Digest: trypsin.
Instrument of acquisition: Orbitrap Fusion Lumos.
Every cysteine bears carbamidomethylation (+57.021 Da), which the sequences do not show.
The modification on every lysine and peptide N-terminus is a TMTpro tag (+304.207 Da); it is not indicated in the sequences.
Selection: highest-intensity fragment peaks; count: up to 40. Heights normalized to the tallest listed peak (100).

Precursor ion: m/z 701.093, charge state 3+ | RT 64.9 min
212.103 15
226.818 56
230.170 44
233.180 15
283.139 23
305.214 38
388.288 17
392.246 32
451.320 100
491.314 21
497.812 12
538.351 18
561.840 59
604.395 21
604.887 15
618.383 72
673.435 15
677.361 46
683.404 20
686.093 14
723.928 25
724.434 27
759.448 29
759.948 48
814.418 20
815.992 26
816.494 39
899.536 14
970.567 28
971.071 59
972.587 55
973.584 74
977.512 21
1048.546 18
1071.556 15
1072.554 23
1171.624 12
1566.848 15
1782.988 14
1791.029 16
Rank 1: SVLS[+27.9949]EEALGKK (85%); or another sequence or form (15%)
Molecular formula: C75[13C]21H164N16[15N]6O28
Calculated monoisotopic mass: 2100.2612 Da
Protein match: OmpH protein (ompH, Q6MMX8)
Protein positions: 75-85
Labelled peaks:
451.320 → y1
305.214 → intact tag
392.246 → b1
604.395 → b3
977.512 → b6
491.314 → b2
1048.546 → b7